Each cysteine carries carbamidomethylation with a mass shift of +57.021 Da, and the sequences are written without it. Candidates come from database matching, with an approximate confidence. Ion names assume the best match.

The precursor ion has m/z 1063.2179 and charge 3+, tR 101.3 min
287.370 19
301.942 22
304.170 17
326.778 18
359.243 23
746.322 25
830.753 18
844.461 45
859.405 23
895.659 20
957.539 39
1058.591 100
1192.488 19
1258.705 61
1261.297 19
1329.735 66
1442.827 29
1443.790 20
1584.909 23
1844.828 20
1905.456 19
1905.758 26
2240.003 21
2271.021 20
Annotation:
ion	m/z
y3	359.243
b7	746.322
y7	844.461
b8	859.405
y8	957.539
y9	1058.591
y11	1258.705
y12	1329.735
y13	1442.827
y15	1584.909
Assignment: TDICQGALGDCWLLAAIASLTLNEEILAR (0.90)
PTMs: only the fixed ones; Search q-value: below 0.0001; Protein match: Calpain-2 catalytic subunit (CAPN2, P17655); Location: 95-123; Neutral mass: 3186.632 Da; Order not fixed by the main ion series: T1-A7, G9-L14, S19-L20, N23-I26, L27-R29

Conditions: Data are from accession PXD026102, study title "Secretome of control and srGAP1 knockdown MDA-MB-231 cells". The origin of the sample is Homo sapiens. Experimental condition: strain: MDA-MB-231; material: conditioned medium (secretome); health: breast cancer; time: 48 h conditioning. Peptides were generated by digestion with trypsin. These spectra were measured on Q Exactive HF.